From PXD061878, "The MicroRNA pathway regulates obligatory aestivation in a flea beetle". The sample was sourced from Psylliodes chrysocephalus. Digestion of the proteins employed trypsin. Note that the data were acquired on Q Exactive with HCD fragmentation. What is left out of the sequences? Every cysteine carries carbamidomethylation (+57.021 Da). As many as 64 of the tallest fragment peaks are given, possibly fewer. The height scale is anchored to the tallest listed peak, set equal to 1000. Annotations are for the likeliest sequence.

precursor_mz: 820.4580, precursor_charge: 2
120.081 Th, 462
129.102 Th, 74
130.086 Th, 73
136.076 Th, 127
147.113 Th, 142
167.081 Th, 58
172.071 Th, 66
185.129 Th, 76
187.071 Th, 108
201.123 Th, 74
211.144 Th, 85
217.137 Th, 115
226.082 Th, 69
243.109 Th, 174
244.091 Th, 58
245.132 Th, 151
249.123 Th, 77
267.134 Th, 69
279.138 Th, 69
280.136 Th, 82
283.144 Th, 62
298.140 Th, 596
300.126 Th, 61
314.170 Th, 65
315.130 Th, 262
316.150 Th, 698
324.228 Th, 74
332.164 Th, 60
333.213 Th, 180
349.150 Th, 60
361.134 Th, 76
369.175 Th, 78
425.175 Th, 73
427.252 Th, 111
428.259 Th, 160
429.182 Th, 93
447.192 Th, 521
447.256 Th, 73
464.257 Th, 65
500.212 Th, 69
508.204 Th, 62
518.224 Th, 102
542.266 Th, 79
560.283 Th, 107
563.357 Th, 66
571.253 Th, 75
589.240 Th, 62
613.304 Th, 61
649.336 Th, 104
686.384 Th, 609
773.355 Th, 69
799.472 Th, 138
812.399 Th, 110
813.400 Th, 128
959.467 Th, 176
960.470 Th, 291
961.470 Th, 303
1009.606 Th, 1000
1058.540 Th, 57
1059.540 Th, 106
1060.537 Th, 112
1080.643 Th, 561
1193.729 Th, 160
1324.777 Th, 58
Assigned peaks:
147.113 → y1
447.256 → y4
686.384 → y7
799.472 → y8
1009.606 → y10
1080.643 → y11
1193.729 → y12
1324.777 → y13
316.150 → b3
447.192 → b4
129.102 → y1-H2O
130.086 → y1-NH3
298.140 → b3-H2O
429.182 → b4-H2O
542.266 → b5-H2O
613.304 → b6-H2O
185.129 → int IA
201.123 → int SI
211.144 → int PL
217.137 → int IM-CO
245.132 → int IM
324.228 → int PLL
332.164 → int SIM
563.357 → int PLLPAA
Best match: DSIMIAPLLPAASVNK
P(correct): 99%
Modifications: none
Molecular formula: C73H126N18O22S
Calculated monoisotopic mass: 1638.9015 Da
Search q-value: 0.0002
From protein: Pulmonary surfactant-associated protein B (PSYICH_LOCUS5570, A0A9P0CT77)
Protein positions: 365-380
Protein's organism: Psylliodes chrysocephalus
Observed mass: 1638.901 Da